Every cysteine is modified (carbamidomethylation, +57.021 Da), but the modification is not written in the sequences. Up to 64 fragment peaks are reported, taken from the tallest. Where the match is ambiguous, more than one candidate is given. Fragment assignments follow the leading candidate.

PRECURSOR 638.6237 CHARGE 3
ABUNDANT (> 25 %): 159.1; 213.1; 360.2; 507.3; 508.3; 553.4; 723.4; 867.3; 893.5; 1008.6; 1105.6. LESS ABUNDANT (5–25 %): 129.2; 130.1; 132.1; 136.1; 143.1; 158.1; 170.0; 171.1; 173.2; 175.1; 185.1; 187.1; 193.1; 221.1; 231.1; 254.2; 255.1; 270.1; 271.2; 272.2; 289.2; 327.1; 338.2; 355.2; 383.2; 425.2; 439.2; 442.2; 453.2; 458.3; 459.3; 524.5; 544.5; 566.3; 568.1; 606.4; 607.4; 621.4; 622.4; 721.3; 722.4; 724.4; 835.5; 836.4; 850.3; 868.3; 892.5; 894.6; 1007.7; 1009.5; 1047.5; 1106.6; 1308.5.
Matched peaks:
175.1	y1 +R
289.2	y2 +N
360.2	y3 +A
507.3	y4 +F
254.2	y4^2
606.4	y5 +V
721.3	y6 +D
1047.5	y9 +PDN
524.5	y9^2
566.3	b4
867.3	b6 +WD
1308.5	b10
158.1	y1-17
159.1	W immonium
508.3	y4 M+1
868.3	b6 M+1
Call: WLEHWDPDNDVFANR - confident
Modified residues: none; Theoretical neutral mass: 1912.8493 Da; Precursor error: +0.0 ppm; Matched intensity: 34%; Cleavages seen: 8 of 14; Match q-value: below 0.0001; Taxon: Mycolicibacterium smegmatis

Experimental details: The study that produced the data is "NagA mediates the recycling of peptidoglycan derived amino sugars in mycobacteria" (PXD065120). The sample material stems from Mycolicibacterium smegmatis. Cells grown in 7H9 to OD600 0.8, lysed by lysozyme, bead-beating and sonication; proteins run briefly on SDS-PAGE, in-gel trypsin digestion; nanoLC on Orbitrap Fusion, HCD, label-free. Proteins were digested with trypsin. Note that the instrument was Orbitrap Fusion. Expect fragment mass errors of up to 0.5 m/z.